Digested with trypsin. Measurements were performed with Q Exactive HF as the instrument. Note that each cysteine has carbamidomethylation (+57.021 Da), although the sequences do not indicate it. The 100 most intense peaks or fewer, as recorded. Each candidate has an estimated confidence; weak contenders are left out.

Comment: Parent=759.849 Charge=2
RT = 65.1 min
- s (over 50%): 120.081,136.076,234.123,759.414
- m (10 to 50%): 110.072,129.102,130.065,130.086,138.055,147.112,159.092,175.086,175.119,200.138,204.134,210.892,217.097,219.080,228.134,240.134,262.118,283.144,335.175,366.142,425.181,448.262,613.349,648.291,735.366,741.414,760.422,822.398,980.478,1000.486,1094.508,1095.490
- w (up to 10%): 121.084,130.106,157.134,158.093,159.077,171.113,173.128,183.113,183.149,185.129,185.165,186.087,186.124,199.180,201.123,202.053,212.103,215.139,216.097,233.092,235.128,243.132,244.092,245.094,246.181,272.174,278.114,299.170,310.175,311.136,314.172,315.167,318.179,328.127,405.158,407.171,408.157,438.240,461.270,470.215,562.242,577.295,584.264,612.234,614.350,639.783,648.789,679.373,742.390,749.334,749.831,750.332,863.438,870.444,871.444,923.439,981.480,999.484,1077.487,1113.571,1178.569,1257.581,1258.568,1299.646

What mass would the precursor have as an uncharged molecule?
The expression (m/z − 1.00728) × 2 evaluates to 1517.683 Da.

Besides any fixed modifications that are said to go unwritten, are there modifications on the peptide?
Modifications to report: none.

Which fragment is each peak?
[(234.123, "a2"), (136.076, "Imm-Y"), (120.081, "Imm-F"), (129.102, "y1-H2O"), (147.112, "y1"), (262.118, "b2"), (204.134, "y2"), (425.181, "b3"), (335.175, "y3"), (980.478, "y10"), (130.086, "y1-NH3"), (283.144, "FY-CO internal"), (448.262, "y4"), (822.398, "y8"), (1094.508, "y11"), (735.366, "y7"), (923.439, "y9"), (1257.581, "y12"), (407.171, "b3-H2O"), (1077.487, "y11-NH3"), (981.480, "y10 iso1"), (186.124, "y2-H2O"), (577.295, "y5"), (278.114, "YN internal"), (245.094, "b2-NH3"), (215.139, "EL-CO internal"), (311.136, "FY internal"), (235.128, "a2 iso1"), (159.077, "GT internal"), (243.132, "EL internal"), (130.106, "y1-H2O iso1"), (121.084, "Imm-F iso1"), (408.157, "b3-NH3")]

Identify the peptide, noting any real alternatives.
NFYNGTSGTELMGK
Confidence: confident
Lower-ranked matches: none found

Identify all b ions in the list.
b2 and b3.

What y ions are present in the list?
y1, y2, y3, y4, y5, y7, y8, y9, y10, y11 and y12.

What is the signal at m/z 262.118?
m/z 262.118 corresponds to b2, i.e. the first 2 residues (NF), charge 1+.

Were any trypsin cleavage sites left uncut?
Missed cleavages: none.